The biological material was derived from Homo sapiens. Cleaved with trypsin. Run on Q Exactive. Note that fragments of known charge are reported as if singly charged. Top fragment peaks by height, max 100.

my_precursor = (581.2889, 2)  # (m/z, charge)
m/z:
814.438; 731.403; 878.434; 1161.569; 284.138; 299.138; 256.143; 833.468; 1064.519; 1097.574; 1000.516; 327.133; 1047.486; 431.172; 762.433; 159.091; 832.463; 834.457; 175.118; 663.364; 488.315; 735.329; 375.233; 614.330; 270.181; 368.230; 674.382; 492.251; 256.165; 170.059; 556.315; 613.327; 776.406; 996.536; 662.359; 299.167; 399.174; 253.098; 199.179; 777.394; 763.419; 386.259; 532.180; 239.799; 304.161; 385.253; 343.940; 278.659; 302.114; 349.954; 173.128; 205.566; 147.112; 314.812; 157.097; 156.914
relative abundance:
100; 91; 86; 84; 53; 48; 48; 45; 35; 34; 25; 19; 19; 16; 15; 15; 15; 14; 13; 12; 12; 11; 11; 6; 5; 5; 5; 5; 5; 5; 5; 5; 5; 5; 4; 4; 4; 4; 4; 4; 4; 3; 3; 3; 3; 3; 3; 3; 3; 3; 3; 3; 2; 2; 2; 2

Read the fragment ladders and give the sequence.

The precursor m/z of 581.2889 at charge 2+ translates to a neutral mass of 1160.563 Da.

The y-ion series, read from the C-terminus, with a start of 19.018 (water plus a proton):
y1 175.118: +156.100 = R
y3 375.233: +200.115 = possibly L/I + S, or T + V (order not shown)
y4 488.315: +113.082 = L/I
y 674.382: +186.067 = possibly W, or A + D, or E + G (order not shown)
y 731.403: +57.021 = G
y 878.434: +147.031 = M(+15.99)
y 1064.519: +186.085 = W
Between the last y ion and the whole peptide (MH+): 97.05 = P

b series from the N-terminal end, starting value H+ (1.007):
b2 284.138: +283.131 = possibly P + W (order not shown)
b3 431.172: +147.034 = M(+15.99)

Reading, N- to C-terminus: PWM[+15.9949]G[186.067 Da]L[200.115 Da]R (unresolved stretches are given as masses). Any L could be I.

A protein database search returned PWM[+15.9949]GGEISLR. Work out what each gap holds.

186.067 Da is GE, whose residues add up to 186.064.
200.115 Da is SL, whose residues add up to 200.116.
Total: 1160.565 Da calculated, 1160.563 Da from the precursor.

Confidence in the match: confident, 99%
Annotation: 159.091 is immonium W, 175.118 is y1, 256.143 is a2, 284.138 is b2, 375.233 is y3, 431.172 is b3, 488.315 is y4, 674.382 is y6, 731.403 is y7, 814.438 is y8-CH4SO, 878.434 is y8, 1000.516 is y9-CH4SO, 1047.486 is y9-NH3, 1064.519 is y9, 1161.569 is p